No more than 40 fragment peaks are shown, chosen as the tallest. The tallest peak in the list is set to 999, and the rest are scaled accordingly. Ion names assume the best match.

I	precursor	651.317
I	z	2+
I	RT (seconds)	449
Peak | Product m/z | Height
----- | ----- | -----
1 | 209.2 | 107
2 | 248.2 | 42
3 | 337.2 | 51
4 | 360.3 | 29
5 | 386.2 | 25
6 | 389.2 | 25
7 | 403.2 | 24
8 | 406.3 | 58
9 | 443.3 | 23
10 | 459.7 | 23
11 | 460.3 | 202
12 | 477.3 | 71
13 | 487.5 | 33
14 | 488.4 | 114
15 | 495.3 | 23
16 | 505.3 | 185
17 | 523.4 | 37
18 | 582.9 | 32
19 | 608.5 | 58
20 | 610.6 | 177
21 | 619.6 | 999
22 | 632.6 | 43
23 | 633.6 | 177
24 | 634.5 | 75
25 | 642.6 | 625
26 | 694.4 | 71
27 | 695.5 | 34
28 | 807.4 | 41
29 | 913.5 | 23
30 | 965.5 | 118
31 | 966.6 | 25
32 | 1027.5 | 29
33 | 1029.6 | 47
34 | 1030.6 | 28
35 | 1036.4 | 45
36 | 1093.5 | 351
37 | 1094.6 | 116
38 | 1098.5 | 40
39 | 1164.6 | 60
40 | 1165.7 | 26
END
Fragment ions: y4 389.2 | y5 +A 460.3 | y7 +SM(+15.99) 694.4 | y8 +L 807.4 | y10 +GT 965.5 | y11 +A 1036.4 | y12 +G 1093.5 | y13 +A 1164.6 | y13^2+ 582.9 | b2 +HA 209.2 | b4 +GA 337.2 | b6 +GT 495.3 | b7 +L 608.5 | b10 +SM(+15.99)A 913.5 | b11 +N 1027.5 | b12 +A 1098.5 | y5-NH3 443.3 | b3-H2O 248.2 | b6-H2O 477.3 | b11-H2O^2+ 505.3 | precursor-H2O^2+ 642.6 | y10 M+1 966.6 | y12 M+1 1094.6 | y13 M+1 1165.7
Ranking:
1) HAGAGTLSM(+15.99)ANAGK	almost certain
PTMs: oxidation on M9
Bonds covered: 10 of 13
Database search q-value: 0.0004
Order taken from the database: G5-T6, S8-M9, G13-K14

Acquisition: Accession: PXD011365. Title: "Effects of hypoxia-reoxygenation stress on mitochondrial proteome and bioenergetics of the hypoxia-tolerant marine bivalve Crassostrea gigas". Organism of origin: Magallana gigas. The sample: material: gill mitochondria. The peptides come from proteins digested with trypsin. Method used for fragmentation: CID. Fragment masses are of low resolution, good to about 0.5 m/z.